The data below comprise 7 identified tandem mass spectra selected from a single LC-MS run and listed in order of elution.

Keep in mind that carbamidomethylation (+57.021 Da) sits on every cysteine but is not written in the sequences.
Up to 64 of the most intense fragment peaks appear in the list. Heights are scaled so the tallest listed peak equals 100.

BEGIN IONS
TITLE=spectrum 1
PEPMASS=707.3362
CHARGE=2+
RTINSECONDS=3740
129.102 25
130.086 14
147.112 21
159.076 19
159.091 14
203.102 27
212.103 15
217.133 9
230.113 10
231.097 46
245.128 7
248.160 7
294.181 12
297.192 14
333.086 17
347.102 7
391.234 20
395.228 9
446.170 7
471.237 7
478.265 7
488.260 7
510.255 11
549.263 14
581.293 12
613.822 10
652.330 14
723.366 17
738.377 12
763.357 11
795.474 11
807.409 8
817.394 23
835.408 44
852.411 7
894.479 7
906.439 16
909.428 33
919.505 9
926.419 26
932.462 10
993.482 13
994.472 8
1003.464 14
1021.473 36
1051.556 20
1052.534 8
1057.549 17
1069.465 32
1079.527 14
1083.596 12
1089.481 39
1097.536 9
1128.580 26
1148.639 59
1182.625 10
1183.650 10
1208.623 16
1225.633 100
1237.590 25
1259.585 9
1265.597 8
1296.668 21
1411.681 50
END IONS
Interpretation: GPGLYYVDSEGTR
Estimated confidence: high
Explained intensity: 10% | From protein: Proteasome subunit beta (g.22033, A0A1B6EXC8)
Fragment assignments:
y5: 549.26
y7: 763.36
y8: 926.42
y9: 1089.48
y11: 1259.59
b3: 212.10

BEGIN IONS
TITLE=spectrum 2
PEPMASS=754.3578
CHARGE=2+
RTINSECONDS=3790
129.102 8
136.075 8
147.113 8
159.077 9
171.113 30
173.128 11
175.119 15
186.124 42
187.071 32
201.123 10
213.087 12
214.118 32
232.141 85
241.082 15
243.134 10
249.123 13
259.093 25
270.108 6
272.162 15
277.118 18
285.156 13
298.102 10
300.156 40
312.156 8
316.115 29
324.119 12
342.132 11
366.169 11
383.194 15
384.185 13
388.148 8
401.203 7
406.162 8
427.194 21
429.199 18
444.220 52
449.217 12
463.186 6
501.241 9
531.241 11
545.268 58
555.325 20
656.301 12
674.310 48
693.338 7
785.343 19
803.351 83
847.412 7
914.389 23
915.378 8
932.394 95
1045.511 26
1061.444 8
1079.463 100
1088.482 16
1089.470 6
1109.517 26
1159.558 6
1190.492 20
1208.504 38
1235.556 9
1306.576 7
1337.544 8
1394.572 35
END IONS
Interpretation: NVANPTAM[Oxidation]MLCAAK
Estimated confidence: high
Alternative assignments: NVANPTAMM[Oxidation]LCAAK (very low)
Explained intensity: 19% | From protein: Isocitrate dehydrogenase [NAD] subunit, mitochondrial (g.29266, A0A1B6FXP9)
Fragment assignments under the best match:
y1: 147.11
y4: 449.22
y6: 693.34
y10: 1109.52
b2: 214.12
b3: 285.16
y1-H2O: 129.10
y2-NH3: 201.12
y3-NH3: 272.16
y5-NH3: 545.27
y8-CH4SO: 847.41
y10-CH4SO: 1045.51
y11-CH4SO: 1159.56
a2: 186.12
Probably mixed in: LGEEFEEETPDGR [z=2] - b2 171.11, y1 175.12, y2 232.14, b3 300.16, b4 429.20, y4 444.22, y6 674.31, y7 803.35, y8 932.39, y9 1079.46, y10 1208.50, y11 1337.54, y12 1394.57

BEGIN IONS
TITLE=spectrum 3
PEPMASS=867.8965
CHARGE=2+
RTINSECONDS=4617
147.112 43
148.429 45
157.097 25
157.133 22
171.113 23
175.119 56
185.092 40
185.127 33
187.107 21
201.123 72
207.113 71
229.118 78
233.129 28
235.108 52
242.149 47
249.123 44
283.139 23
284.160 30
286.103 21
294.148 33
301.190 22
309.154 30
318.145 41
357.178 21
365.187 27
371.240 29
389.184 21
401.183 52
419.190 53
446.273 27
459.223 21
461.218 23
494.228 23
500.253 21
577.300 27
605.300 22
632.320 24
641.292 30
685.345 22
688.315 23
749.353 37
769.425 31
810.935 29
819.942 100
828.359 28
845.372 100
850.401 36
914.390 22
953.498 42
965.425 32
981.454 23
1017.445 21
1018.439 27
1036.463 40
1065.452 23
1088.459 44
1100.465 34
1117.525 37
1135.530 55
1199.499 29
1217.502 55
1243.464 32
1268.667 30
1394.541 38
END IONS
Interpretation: SFTTVVADTGDFEAM[Oxidation]K
Estimated confidence: very high
Explained intensity: 25% | From protein: Transaldolase (g.24552, A0A1B6FT49)
Fragment assignments:
y1: 147.11
y2: 294.15
y3: 365.19
y4: 494.23
y5: 641.29
y8: 914.39
y10: 1100.47
b2: 235.11
y5-CH4SO: 577.30
y9-CH4SO: 965.43
y10-CH4SO: 1036.46
y11-CH4SO: 1135.53
b3-H2O: 318.15
b4-H2O: 419.19
a2: 207.11

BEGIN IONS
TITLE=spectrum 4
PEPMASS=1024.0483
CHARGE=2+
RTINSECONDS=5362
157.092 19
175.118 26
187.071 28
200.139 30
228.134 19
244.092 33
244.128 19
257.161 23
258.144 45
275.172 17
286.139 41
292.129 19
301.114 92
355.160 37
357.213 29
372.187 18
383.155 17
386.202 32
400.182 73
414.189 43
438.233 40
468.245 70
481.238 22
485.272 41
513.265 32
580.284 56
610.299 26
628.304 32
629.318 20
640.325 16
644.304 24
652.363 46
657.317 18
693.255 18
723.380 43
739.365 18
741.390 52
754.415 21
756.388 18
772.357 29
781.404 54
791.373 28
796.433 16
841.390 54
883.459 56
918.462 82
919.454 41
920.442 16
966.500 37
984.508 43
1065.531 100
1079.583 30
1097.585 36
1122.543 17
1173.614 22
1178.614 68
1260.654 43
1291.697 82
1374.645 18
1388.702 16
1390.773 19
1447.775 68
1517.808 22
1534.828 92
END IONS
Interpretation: VGENISGVILFHETLYQK
Estimated confidence: very high
Explained intensity: 58%
Fragment assignments:
y2: 275.17
y3: 438.23
y5: 652.36
y6: 781.40
y7: 918.46
y8: 1065.53
y9: 1178.61
y10: 1291.70
y11: 1390.77
y12: 1447.78
y13: 1534.83
b3: 286.14
b4: 400.18
b5: 513.27
b7: 657.32
b8: 756.39
y2-H2O: 257.16
y13-NH3: 1517.81
b4-NH3: 383.16
b8-NH3: 739.37
b15-H2O++: 796.43
a3: 258.14
a4: 372.19
a5: 485.27
a7: 629.32
int GE: 187.07
int NI-CO: 200.14
int NI: 228.13
int EN: 244.09
int SGV: 244.13
int YQ: 292.13
int GEN: 301.11
int ISGV: 357.21
int HETL: 481.24

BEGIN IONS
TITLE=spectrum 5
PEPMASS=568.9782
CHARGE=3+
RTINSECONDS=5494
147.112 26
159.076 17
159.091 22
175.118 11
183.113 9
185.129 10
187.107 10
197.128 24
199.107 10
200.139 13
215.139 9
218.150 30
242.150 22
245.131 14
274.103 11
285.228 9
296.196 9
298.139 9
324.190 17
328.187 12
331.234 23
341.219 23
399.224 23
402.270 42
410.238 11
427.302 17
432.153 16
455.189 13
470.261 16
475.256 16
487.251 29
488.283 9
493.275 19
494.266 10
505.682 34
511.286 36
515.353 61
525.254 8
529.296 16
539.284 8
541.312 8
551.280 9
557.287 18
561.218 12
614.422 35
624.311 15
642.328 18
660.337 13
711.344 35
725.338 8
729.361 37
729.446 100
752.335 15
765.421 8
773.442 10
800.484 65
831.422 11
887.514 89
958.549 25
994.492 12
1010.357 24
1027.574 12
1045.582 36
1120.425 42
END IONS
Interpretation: QLVSTMSASADVLALAK
Estimated confidence: very high
Explained intensity: 60% | From protein: Cytochrome b-c1 complex subunit Rieske, mitochondrial (g.17934, A0A1B6H430)
Fragment assignments:
y1: 147.11
y2: 218.15
y3: 331.23
y4: 402.27
y5: 515.35
y6: 614.42
y7: 729.45
y8: 800.48
y9: 887.51
y10: 958.55
y11: 1045.58
b2: 242.15
b3: 341.22
b5: 529.30
b6: 660.34
y2-H2O: 200.14
y11-H2O: 1027.57
b3-NH3: 324.19
b4-H2O: 410.24
b5-H2O: 511.29
b6-H2O: 642.33
b7-H2O: 729.36
int SA: 159.08
int LA: 185.13
int VS: 187.11
int SAD: 274.10
int DVL: 328.19
int ADVL: 399.22

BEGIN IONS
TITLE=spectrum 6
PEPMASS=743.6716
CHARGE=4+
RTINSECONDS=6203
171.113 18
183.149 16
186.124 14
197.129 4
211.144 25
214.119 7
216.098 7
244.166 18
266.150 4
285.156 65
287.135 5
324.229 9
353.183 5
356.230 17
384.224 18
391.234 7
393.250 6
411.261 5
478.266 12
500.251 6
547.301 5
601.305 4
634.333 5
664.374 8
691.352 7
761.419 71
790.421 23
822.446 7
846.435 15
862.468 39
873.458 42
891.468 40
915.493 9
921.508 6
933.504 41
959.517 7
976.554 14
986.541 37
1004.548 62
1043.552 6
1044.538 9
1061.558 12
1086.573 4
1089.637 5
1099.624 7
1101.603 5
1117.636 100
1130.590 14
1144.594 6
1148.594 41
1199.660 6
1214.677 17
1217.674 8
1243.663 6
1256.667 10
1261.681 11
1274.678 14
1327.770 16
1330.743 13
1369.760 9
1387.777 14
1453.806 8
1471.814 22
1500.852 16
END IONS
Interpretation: AVNVPVVGGHSGVTIIPLISQATPSVSFPK
Estimated confidence: very high
Explained intensity: 55% | From protein: Malate dehydrogenase (g.17591, A0A1B6F1E5)
Fragment assignments:
y2: 244.17
y3: 391.23
y4: 478.27
y7: 761.42
y8: 862.47
y9: 933.50
y10: 1061.56
y11: 1148.59
y12: 1261.68
y14: 1471.81
b2: 171.11
b3: 285.16
b4: 384.22
b14: 1274.68
b15: 1387.78
b16: 1500.85
y9-H2O: 915.49
y10-H2O: 1043.55
y10-NH3: 1044.54
y11-H2O: 1130.59
y12-H2O: 1243.66
y14-H2O: 1453.81
b14-H2O: 1256.67
b15-H2O: 1369.76
a4: 356.23
int IP-CO: 183.15
int VN-CO: 186.12
int VP: 197.13
int IP: 211.14
int VN: 214.12
int SQ: 216.10
int SQA: 287.14
int IIP: 324.23
int PLIS: 411.26
int PVVGGH: 547.30

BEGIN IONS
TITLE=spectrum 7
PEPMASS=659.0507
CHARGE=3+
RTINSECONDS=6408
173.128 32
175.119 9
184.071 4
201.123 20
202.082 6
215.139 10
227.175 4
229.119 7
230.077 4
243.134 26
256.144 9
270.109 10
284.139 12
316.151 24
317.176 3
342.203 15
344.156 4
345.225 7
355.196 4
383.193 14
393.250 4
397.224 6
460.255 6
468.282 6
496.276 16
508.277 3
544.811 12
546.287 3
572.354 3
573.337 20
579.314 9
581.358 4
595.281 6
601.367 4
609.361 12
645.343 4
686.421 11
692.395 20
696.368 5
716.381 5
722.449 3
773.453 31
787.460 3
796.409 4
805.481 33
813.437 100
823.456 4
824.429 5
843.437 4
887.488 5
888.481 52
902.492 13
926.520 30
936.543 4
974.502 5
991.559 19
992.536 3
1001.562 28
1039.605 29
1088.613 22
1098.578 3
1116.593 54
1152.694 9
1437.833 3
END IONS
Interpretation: IEVVPGDLLIIPAGIYHR
Estimated confidence: very high
Explained intensity: 36% | From protein: Acireductone dioxygenase (g.30535, A0A1B6GRQ5)
Fragment assignments:
y1: 175.12
y5: 645.34
y6: 716.38
y7: 813.44
y8: 926.52
y9: 1039.61
y10: 1152.69
y13: 1437.83
b2: 243.13
b3: 342.20
b8: 823.46
b9: 936.54
y7-NH3: 796.41
a2: 215.14
int PGD: 270.11
int PGDL: 383.19
int PGDLL: 496.28
int PGDLLI: 609.36
Probably mixed in: SLDLDSIIDAVR [z=2] - b2 201.12, b3 316.15, y3 345.23, y4 460.26, y5 573.34, y6 686.42, y7 773.45, y8 888.48, y9 1001.56, y10 1116.59

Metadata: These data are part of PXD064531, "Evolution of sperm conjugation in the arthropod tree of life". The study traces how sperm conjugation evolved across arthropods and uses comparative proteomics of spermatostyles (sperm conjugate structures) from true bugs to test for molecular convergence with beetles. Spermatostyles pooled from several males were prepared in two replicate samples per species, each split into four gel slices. Spermatostyles microdissected from seminal vesicles, sperm removed, solubilised in Laemmli buffer, separated by SDS-PAGE into 4 slices, in-gel trypsin digestion; nanoLC C18 90 min gradient on Orbitrap Fusion Lumos, data-dependent top-20 CID MS/MS. Experimental condition: organism: Cuerna striata; material: spermatostyles (pooled from several males); extract: SDS-PAGE gel slice, in-gel tryptic digest; fraction: gel slice 4. Digestion: trypsin. Data acquired on Orbitrap Fusion Lumos.